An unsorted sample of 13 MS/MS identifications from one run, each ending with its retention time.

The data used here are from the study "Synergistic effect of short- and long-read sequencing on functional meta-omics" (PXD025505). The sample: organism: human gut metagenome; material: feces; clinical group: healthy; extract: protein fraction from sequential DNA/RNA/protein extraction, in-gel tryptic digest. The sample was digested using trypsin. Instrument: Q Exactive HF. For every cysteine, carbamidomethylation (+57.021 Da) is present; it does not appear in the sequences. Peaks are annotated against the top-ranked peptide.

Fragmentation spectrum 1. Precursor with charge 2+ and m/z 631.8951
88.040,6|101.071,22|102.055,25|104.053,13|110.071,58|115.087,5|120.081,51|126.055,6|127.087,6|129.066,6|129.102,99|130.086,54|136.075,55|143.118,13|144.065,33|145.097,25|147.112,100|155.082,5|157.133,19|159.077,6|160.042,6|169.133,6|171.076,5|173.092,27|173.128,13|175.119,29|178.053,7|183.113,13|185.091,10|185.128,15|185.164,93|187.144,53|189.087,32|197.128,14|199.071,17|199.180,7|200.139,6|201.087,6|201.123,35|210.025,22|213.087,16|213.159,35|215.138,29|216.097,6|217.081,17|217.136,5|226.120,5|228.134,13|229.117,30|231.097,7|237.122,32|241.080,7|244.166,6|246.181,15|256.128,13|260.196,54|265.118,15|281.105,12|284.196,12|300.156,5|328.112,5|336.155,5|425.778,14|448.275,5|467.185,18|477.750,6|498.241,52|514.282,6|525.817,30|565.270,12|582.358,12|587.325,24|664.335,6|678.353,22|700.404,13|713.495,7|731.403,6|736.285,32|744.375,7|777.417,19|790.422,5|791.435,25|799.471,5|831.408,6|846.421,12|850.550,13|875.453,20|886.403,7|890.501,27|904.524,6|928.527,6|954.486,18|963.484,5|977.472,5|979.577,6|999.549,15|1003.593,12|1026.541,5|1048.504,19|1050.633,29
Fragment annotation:
mz,ion
147.112,y1 +K
260.196,y2 +I
713.495,y6
850.550,y7 +H
425.778,y7++
979.577,y8 +E
1050.633,y9 +A
525.817,y9++
582.358,y10++ +I
213.159,b2 +VI
284.196,b3 +A
664.335,b6 +EHN
777.417,b7 +L
890.501,b8 +L
1003.593,b9 +L
129.102,y1-H2O
130.086,y1-NH3
185.164,a2
102.055,immonium E
110.071,immonium H
Assignment: VIAEHNLLLIK 0.99
RT: 51.0 min

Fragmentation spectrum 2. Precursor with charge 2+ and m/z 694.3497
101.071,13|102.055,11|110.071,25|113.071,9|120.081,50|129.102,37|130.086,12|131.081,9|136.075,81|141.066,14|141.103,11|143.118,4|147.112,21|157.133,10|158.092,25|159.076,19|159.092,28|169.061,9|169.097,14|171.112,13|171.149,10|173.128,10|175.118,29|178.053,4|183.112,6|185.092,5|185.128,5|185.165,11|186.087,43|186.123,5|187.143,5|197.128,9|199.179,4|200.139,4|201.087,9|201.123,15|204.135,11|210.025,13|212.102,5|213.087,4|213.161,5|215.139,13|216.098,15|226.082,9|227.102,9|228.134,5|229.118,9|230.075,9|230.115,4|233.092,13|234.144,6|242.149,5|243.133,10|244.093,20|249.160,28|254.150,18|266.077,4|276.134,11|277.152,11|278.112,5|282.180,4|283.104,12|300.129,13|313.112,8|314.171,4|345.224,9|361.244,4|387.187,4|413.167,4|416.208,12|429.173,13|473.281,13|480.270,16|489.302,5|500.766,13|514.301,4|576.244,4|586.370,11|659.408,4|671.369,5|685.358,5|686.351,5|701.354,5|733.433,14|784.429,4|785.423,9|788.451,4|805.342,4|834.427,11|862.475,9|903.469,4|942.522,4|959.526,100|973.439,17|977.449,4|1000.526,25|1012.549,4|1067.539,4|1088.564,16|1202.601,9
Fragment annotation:
mz,ion
175.118,y1 +R
345.224,y3 +AV
473.281,y4 +Q
586.370,y5 +L
733.433,y6 +F
862.475,y7 +E
959.526,y8 +P
480.270,y8++
1088.564,y9 +E
1202.601,y10 +N
186.087,b2 +NA
300.129,b3 +N
429.173,b4 +E
169.061,b2-NH3
283.104,b3-NH3
158.092,a2
686.351,int(PEFLQA)
101.071,immonium Q
102.055,immonium E
120.081,immonium F
Assignment: NANEPEFLQAVR 0.99
RT: 57.1 min

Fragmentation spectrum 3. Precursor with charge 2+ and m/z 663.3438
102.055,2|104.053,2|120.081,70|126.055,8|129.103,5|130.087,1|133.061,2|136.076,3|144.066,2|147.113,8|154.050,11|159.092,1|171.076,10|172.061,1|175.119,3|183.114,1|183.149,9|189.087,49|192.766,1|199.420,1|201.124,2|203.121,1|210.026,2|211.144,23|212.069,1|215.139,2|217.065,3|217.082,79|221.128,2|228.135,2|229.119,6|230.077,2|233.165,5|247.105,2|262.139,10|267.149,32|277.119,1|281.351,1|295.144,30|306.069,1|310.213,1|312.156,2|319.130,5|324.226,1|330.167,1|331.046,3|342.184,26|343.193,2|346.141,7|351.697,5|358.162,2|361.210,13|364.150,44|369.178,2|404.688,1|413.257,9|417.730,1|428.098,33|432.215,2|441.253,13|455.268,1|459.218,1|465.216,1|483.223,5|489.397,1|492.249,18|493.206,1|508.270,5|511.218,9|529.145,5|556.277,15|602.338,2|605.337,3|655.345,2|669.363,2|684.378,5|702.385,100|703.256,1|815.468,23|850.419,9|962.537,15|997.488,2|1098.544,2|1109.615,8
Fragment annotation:
mz,ion
147.113,y1 +K
262.139,y2 +D
361.210,y3 +V
492.249,y4 +M
605.337,y5 +L
702.385,y6 +P
351.697,y6++
815.468,y7 +I
962.537,y8 +F
1109.615,y9 +F
217.082,b2 +SE
364.150,b3 +F
511.218,b4 +F
129.103,y1-H2O
130.087,y1-NH3
684.378,y6-H2O
346.141,b3-H2O
493.206,b4-H2O
189.087,a2
483.223,a4
183.149,int(IP-CO)
211.144,int(IP)
267.149,int(FF-CO)
277.119,int(EF)
295.144,int(FF)
324.226,int(IPL)
342.184,int(PLM)
441.253,int(PLMV)
455.268,int(IPLM)
556.277,int(PLMVD)
102.055,immonium E
104.053,immonium M
120.081,immonium F
Assignment: SEFFIPLMVDK 0.99
RT: 90.4 min

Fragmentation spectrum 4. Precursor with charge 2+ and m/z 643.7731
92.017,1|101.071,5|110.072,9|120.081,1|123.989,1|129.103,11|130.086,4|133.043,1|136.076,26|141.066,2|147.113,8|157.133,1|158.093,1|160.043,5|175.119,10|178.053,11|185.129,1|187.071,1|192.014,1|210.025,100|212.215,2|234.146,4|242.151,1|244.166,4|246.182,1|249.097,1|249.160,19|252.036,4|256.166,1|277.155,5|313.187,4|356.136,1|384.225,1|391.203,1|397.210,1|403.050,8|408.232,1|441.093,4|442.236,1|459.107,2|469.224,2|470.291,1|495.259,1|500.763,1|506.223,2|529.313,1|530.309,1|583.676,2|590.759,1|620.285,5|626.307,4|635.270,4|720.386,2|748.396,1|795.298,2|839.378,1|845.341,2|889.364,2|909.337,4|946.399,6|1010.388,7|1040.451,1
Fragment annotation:
mz,ion
147.113,y1 +K
244.166,y2 +P
391.203,y3 +M(+15.99)
506.223,y4 +D
635.270,y5 +E
795.298,y6 +C
909.337,y7 +N
1010.388,y8 +T
277.155,b2 +IY
129.103,y1-H2O
130.086,y1-NH3
845.341,y7-CH4SO
249.160,a2
133.043,immonium C(cam)
136.076,immonium Y
Assignment: IYTNCEDM(+15.99)PK 0.99
RT: 19.7 min

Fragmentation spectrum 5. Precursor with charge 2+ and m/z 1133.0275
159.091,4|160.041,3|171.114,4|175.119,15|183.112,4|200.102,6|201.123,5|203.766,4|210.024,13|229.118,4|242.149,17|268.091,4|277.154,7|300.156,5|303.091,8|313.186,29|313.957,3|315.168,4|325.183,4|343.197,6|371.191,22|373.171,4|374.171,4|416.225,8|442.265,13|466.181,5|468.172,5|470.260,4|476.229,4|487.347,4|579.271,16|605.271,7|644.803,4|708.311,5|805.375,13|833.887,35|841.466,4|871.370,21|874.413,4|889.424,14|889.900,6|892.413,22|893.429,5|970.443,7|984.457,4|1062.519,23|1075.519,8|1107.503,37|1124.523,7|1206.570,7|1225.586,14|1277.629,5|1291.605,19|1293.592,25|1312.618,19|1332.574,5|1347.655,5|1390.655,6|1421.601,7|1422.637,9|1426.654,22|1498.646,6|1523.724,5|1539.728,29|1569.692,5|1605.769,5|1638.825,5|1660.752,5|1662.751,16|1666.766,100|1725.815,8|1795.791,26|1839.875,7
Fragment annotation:
mz,ion
175.119,y1 +R
466.181,y3 +MC
579.271,y4 +L
708.311,y5 +E
871.370,y6 +Y
970.443,y7 +V
1107.503,y8 +H
1206.570,y9 +V
1293.592,y10 +S
1422.637,y11 +E
1569.692,y12 +F
1666.766,y13 +P
833.887,y13++
1795.791,y14 +E
242.149,b3 +AGL
371.191,b4 +E
470.260,b5 +V
889.900,y14-NH3++
1277.629,b12-H2O
1539.728,b14-H2O
343.197,a4
442.265,a5
1124.523,prec-NH3++
171.114,int(GL)
201.123,int(EV-CO)
229.118,int(EV)
300.156,int(GLE)
374.171,int(EPF)
Assignment: AGLEVEPFESVHVYELMCR 0.90
RT: 85.3 min

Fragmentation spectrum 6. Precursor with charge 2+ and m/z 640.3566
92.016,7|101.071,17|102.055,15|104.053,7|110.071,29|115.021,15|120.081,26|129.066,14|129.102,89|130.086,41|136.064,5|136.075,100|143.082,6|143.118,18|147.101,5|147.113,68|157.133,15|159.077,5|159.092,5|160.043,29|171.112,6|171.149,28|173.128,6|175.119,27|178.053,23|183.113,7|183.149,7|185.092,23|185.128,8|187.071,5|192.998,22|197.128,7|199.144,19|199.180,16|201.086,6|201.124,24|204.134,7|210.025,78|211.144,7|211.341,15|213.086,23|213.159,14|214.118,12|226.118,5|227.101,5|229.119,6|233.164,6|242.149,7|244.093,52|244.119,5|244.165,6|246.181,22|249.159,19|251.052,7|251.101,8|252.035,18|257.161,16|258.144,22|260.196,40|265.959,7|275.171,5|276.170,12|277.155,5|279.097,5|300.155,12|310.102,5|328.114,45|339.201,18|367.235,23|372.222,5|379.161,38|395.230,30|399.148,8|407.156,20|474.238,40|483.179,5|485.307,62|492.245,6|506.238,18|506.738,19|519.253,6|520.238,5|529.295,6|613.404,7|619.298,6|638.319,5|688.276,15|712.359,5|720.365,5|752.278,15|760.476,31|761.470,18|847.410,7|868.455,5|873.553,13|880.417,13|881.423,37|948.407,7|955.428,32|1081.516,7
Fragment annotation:
mz,ion
147.113,y1 +K
275.171,y2 +Q
485.307,y4 +PI
613.404,y5 +K
760.476,y6 +F
873.553,y7 +I
129.066,b2 +AG
244.093,b3 +D
407.156,b4 +Y
520.238,b5 +I
129.102,y1-H2O
130.086,y1-NH3
257.161,y2-H2O
258.144,y2-NH3
372.222,y6-NH3++
101.071,a2
379.161,a4
492.245,a5
339.201,int(PIQ)
120.081,immonium F
136.075,immonium Y
Assignment: AGDYIFKPIQK 0.99
RT: 42.0 min

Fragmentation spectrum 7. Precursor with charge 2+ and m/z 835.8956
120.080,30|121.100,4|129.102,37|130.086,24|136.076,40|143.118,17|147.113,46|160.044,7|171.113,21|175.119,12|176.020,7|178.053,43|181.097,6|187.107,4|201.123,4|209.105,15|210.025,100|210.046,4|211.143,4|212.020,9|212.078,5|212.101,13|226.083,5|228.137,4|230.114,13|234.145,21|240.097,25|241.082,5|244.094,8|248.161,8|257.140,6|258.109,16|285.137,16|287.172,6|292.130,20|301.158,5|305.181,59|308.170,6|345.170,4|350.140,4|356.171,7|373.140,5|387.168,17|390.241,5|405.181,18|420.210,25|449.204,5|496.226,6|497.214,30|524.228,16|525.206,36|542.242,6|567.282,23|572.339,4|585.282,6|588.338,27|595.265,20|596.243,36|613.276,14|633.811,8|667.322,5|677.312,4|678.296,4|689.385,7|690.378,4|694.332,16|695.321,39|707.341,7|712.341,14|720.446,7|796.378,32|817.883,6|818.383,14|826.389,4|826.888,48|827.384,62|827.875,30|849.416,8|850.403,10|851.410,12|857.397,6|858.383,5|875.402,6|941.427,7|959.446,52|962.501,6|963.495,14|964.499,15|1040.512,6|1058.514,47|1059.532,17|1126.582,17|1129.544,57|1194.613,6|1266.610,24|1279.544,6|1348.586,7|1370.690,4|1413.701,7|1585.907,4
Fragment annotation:
mz,ion
147.113,y1 +K
248.161,y2 +T
305.181,y3 +G
420.210,y4 +D
567.282,y5 +F
796.378,y7 +TQ
959.446,y8 +Y
1058.514,y9 +V
1129.544,y10 +A
1266.610,y11 +H
633.811,y11++
1413.701,y12 +F
707.341,y12++
258.109,b2 +QE
405.181,b3 +F
542.242,b4 +H
613.276,b5 +A
712.341,b6 +V
875.402,b7 +Y
129.102,y1-H2O
130.086,y1-NH3
287.172,y3-H2O
941.427,y8-H2O
1040.512,y9-H2O
240.097,b2-H2O
241.082,b2-NH3
387.168,b3-H2O
524.228,b4-H2O
525.206,b4-NH3
595.265,b5-H2O
596.243,b5-NH3
694.332,b6-H2O
695.321,b6-NH3
857.397,b7-H2O
858.383,b7-NH3
1348.586,b11-H2O
230.114,a2
585.282,a5
826.888,prec-H2O++
827.384,prec-NH3++
143.118,int(AV-CO)
171.113,int(AV)
209.105,int(HA)
257.140,int(FH-CO)
285.137,int(FH)
308.170,int(HAV)
356.171,int(FHA)
120.080,immonium F
136.076,immonium Y
Assignment: QEFHAVYTQFDGTK 0.99
RT: 45.9 min

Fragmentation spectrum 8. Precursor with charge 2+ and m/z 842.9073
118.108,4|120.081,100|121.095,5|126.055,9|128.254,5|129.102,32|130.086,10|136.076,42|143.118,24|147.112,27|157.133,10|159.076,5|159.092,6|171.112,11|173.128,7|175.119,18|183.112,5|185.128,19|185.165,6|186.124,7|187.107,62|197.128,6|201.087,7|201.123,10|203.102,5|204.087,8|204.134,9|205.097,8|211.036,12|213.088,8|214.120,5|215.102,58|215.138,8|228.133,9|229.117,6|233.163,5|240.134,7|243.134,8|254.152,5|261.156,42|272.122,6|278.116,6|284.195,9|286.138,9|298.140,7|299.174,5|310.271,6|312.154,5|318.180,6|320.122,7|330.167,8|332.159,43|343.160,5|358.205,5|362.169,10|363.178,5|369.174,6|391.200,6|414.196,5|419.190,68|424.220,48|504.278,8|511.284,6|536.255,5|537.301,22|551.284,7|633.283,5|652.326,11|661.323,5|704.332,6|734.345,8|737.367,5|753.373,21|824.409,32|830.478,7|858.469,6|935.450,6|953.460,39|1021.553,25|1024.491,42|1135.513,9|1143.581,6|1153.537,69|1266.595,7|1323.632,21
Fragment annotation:
mz,ion
147.112,y1 +K
204.134,y2 +G
261.156,y3 +G
424.220,y4 +Y
537.301,y5 +I
652.326,y6 +D
753.373,y7 +T
824.409,y8 +A
953.460,y9 +E
1024.491,y10 +A
1153.537,y11 +E
1323.632,y13 +GI
215.102,b2 +DV
362.169,b3 +F
419.190,b4 +G
661.323,b6 +IE
129.102,y1-H2O
130.086,y1-NH3
186.124,y2-H2O
935.450,y9-H2O
1135.513,y11-H2O
187.107,a2
143.118,int(GI-CO)
171.112,int(GI)
201.087,int(EA)
201.123,int(DI-CO)
205.097,int(FG)
215.138,int(IE-CO)
229.117,int(DI)
243.134,int(IE)
272.122,int(AEA)
312.154,int(TDI-H2O)
318.180,int(FGI)
330.167,int(TDI)
120.081,immonium F
136.076,immonium Y
Assignment: DVFGIEAEATDIYGGK 0.99
RT: 87.8 min

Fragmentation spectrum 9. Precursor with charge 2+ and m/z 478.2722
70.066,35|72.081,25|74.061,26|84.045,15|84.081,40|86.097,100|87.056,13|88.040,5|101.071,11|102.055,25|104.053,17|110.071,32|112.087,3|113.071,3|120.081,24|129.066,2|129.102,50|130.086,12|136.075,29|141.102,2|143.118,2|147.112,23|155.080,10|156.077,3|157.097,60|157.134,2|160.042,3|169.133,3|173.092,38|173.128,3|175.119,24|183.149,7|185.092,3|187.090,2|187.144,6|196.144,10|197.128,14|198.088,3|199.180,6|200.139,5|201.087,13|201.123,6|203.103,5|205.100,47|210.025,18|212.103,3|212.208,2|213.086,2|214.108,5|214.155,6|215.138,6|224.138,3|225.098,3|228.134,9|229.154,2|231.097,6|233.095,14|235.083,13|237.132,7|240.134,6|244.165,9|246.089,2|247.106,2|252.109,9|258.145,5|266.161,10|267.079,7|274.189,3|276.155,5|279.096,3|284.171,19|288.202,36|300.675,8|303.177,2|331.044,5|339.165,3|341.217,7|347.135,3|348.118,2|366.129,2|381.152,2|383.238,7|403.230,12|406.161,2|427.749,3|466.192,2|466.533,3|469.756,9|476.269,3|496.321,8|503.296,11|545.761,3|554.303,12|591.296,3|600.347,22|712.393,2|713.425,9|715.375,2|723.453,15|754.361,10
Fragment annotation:
mz,ion
147.112,y1 +K
284.171,y2 +H
383.238,y3 +V
496.321,y4 +I
723.453,y6 +NI
427.749,y7++ +M
233.095,b2 +TM
347.135,b3 +N
129.102,y1-H2O
130.086,y1-NH3
266.161,y2-H2O
74.061,a1
205.100,a2
469.756,prec-NH3++
341.217,int(NII)
72.081,immonium V
84.081,immonium K-NH3
86.097,immonium L/I
87.056,immonium N
104.053,immonium M
110.071,immonium H
Assignment: TMNIIVHK 0.98
RT: 25.7 min

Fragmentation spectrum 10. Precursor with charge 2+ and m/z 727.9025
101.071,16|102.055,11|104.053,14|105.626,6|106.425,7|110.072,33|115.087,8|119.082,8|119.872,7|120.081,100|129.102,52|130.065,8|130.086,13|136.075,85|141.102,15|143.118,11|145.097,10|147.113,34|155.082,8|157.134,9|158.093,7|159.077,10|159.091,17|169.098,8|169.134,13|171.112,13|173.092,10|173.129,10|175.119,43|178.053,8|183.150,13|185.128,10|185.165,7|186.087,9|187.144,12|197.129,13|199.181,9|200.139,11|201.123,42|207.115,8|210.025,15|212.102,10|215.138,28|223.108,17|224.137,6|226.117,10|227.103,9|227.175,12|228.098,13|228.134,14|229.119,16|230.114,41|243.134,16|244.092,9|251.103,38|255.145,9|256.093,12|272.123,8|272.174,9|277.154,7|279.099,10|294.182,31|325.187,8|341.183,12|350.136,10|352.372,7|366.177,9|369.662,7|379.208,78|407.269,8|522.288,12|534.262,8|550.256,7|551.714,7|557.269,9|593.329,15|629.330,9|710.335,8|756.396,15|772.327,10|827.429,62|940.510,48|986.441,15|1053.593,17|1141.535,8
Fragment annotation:
mz,ion
147.113,y1 +K
294.182,y2 +F
407.269,y3 +I
522.288,y4 +D
593.329,y5 +A
756.396,y6 +Y
827.429,y7 +A
940.510,y8 +L
1053.593,y9 +L
173.092,b2 +AT
129.102,y1-H2O
130.086,y1-NH3
277.154,y2-NH3
155.082,b2-H2O
145.097,a2
350.136,int(YAD)
101.071,immonium Q
120.081,immonium F
136.075,immonium Y
Assignment: ATTQLLAYADIFK 0.90
RT: 87.9 min

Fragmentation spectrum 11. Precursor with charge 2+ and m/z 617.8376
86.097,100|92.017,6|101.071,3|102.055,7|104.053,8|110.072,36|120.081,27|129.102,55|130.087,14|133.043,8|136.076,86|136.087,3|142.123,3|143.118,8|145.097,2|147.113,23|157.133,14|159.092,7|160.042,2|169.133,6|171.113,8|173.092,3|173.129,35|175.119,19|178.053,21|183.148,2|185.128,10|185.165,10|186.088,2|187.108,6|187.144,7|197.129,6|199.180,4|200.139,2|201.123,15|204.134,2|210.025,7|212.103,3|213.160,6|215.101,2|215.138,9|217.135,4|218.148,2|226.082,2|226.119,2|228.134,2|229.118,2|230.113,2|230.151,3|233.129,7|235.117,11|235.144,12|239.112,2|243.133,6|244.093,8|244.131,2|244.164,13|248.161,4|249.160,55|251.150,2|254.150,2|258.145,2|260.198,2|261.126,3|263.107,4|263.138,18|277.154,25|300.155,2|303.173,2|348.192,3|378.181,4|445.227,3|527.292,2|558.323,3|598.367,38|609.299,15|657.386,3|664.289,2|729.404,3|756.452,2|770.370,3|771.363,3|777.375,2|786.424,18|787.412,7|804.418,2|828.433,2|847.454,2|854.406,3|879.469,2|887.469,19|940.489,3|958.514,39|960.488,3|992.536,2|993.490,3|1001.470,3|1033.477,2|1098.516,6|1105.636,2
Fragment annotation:
mz,ion
175.119,y1 +R
303.173,y2 +Q
598.367,y5 +PVV
729.404,y6 +M
786.424,y7 +G
887.469,y8 +T
958.514,y9 +A
277.154,b2 +YL
348.192,b3 +A
527.292,y10-H2O++
249.160,a2
145.097,int(AT-CO)
157.133,int(LA-CO)
169.133,int(PV-CO)
173.092,int(AT)
185.128,int(LA)
197.129,int(PV)
200.139,int(VQ-CO)
212.103,int(ATG-H2O)
228.134,int(VQ)
230.113,int(ATG)
86.097,immonium L/I
101.071,immonium Q
104.053,immonium M
136.076,immonium Y
Assignment: YLATGMPVVQR 0.99
RT: 48.6 min

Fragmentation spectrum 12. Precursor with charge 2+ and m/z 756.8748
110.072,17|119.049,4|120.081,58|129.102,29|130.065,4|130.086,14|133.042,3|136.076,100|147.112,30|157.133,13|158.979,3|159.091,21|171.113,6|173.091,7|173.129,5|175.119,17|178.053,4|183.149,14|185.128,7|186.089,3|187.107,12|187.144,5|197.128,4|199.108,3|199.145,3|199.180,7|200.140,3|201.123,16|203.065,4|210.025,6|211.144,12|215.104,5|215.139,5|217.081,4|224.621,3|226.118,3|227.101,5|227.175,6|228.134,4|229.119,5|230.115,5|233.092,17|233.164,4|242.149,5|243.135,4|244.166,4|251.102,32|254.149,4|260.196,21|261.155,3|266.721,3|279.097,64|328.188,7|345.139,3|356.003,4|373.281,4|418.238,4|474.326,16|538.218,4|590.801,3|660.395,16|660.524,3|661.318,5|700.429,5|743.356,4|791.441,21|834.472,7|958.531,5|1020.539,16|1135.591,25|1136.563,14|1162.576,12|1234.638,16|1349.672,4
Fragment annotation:
mz,ion
147.112,y1 +K
260.196,y2 +L
373.281,y3 +I
474.326,y4 +T
660.395,y5 +W
791.441,y6 +M
1020.539,y8 +TQ
1135.591,y9 +D
1234.638,y10 +V
1349.672,y11 +D
279.097,b2 +YD
129.102,y1-H2O
130.086,y1-NH3
251.102,a2
187.107,int(DV-CO)
187.144,int(TI-CO)
197.128,int(TI-H2O)
199.180,int(IL-CO)
215.104,int(DV)
215.139,int(TI)
217.081,int(DT)
227.175,int(IL)
345.139,int(DTQ)
136.076,immonium Y
159.091,immonium W
Assignment: YDVDTQMWTILK 0.99
RT: 86.7 min

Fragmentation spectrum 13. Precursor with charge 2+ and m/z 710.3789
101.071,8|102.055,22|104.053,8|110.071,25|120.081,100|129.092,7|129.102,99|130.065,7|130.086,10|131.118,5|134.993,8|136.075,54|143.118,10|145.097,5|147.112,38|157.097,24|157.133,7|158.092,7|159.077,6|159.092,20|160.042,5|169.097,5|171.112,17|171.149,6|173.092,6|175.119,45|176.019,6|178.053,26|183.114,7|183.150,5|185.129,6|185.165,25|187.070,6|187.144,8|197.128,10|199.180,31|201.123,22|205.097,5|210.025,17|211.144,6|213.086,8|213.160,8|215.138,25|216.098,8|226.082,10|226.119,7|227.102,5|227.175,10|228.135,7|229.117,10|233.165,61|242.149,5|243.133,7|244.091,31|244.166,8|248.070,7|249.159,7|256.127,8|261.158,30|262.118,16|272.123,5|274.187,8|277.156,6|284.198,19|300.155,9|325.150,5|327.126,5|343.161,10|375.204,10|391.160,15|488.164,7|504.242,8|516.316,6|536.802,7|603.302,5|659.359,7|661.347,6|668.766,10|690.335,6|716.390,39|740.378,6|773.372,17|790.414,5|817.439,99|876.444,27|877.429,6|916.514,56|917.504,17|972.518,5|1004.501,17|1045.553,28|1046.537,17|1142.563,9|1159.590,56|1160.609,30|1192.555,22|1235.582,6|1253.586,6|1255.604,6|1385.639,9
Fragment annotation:
mz,ion
175.119,y1 +R
716.390,y6
817.439,y7 +T
916.514,y8 +V
1045.553,y9 +E
1159.590,y10 +N
261.158,b2 +IF
375.204,b3 +N
504.242,b4 +E
603.302,b5 +V
158.092,y1-NH3
1142.563,y10-NH3
233.165,a2
325.150,int(NEV-H2O)
343.161,int(NEV)
391.160,int(FNE)
102.055,immonium E
120.081,immonium F
Assignment: IFNEVTGEEILR 0.99
RT: 65.2 min